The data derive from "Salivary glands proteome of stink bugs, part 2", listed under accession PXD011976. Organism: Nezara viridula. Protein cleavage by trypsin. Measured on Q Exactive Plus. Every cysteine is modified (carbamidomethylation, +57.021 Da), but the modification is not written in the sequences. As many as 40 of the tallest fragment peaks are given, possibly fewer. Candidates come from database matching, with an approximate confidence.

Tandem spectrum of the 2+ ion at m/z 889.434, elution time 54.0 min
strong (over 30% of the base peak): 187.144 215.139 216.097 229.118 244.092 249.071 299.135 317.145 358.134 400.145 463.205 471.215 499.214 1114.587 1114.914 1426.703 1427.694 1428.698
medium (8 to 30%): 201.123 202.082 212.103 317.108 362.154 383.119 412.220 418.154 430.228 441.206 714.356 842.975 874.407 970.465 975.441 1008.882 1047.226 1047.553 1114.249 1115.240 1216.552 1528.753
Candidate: NENLAANFLLSQTLDD
Confidence: 90%
Alternative assignments: none
Formula: C76H120N20O29
Explained intensity: 31%
Backbone bonds with an ion: 7 of 15
Source protein: UV excision repair protein RAD23 (NEZAVI_LOCUS6097, A0A9P0H5P4)
Organism: Nezara viridula
Peak annotations: 216.10 [a2] | 244.09 [b2] | 249.07 [y2] | 299.14 [internal SQT-18] | 317.15 [internal SQT] | 358.13 [b3] | 362.15 [y3] | 430.23 [internal LSQT] | 463.21 [y4] | 471.22 [b4] | 874.41 [b8] | 970.47 [b9-17]